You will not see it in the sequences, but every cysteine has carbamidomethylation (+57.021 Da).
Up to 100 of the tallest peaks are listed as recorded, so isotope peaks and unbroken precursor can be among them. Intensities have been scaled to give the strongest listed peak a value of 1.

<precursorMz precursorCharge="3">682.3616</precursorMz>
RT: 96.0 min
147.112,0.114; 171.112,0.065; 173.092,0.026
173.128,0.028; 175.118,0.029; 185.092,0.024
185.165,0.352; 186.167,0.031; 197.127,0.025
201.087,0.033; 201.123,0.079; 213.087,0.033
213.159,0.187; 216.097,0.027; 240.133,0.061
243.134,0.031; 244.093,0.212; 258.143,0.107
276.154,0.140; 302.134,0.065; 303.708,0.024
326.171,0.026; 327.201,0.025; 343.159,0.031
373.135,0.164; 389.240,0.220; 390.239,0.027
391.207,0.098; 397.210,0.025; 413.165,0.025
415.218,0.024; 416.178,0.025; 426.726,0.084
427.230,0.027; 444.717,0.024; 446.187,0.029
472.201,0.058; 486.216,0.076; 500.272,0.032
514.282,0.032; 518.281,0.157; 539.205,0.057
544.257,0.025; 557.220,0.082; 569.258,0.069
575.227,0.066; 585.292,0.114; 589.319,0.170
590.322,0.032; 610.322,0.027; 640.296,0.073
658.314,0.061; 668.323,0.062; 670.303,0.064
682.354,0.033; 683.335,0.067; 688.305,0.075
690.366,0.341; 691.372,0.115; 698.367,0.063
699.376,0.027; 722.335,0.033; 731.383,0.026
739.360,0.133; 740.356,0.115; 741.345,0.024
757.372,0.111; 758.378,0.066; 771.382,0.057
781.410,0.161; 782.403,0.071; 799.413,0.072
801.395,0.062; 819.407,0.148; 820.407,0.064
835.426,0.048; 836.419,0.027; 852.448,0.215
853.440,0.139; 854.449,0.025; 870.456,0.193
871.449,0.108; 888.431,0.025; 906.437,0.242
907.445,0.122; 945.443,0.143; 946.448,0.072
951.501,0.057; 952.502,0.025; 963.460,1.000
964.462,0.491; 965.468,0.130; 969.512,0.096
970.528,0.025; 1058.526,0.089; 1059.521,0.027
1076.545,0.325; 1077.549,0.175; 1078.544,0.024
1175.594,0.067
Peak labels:
  147.112 y1+
  276.154 y2+
  389.240 y3+
  518.281 y4+
  589.319 y5+
  690.366 y6+
  819.407 y7+
  906.437 y8+
  963.460 y9+
  1076.545 y10+
  213.159 b2+
  327.201 b3+
  585.292 b5+
  698.367 b6+
  799.413 b7+
  870.456 b8+
  969.512 b9+
  258.143 y2-H2O+
  500.272 y4-H2O+
  801.395 y7-H2O+
  888.431 y8-H2O+
  444.717 y8-H2O++
  945.443 y9-H2O+
  1058.526 y10-H2O+
  781.410 b7-H2O+
  852.448 b8-H2O+
  951.501 b9-H2O+
  185.165 a2+
  682.354 precursor+++
  171.112 int. AV
  173.092 int. TA
  201.087 int. AE
  216.097 int. NE-CO
  243.134 int. EL
  244.093 int. NE
  302.134 int. ETA
  343.159 int. VNE
  373.135 int. NEE
  415.218 int. ELTA
  472.201 int. VNEE
  486.216 int. NEEL
  186.167 a2+ 13C
  590.322 y5+ 13C
  691.372 y6+ 13C
  699.376 b6+ 13C
  820.407 y7+ 13C
  907.445 y8+ 13C
  946.448 y9-H2O+ 13C
  952.502 b9-H2O+ 13C
  964.462 y9+ 13C
  965.468 y9+ 13C2
  1059.521 y10-H2O+ 13C
  1077.549 y10+ 13C
  1078.544 y10+ 13C2
Ranking:
- IVNEELTAVLGSETAEIEK (99%)
Chemical formula: C88H149N21O34
Monoisotopic mass: 2044.0576 Da
Precursor mass error: +2.6 ppm
Intensity explained: 74%
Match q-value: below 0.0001
Observed mass: 2044.063 Da
Residues whose order the peaks leave open: I1-V2

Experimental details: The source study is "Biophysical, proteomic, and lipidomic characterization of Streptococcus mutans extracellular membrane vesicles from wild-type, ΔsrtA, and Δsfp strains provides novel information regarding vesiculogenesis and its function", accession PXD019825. organism=Streptococcus mutans serotype C. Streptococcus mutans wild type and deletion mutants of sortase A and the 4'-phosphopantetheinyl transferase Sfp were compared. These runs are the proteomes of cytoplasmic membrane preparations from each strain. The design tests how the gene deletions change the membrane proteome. Sample details: material: cytoplasmic membrane; medium: Terleckyj defined medium; genotype: srtA deletion. The digestion used trypsin. Instrument for these spectra: Q Exactive HF.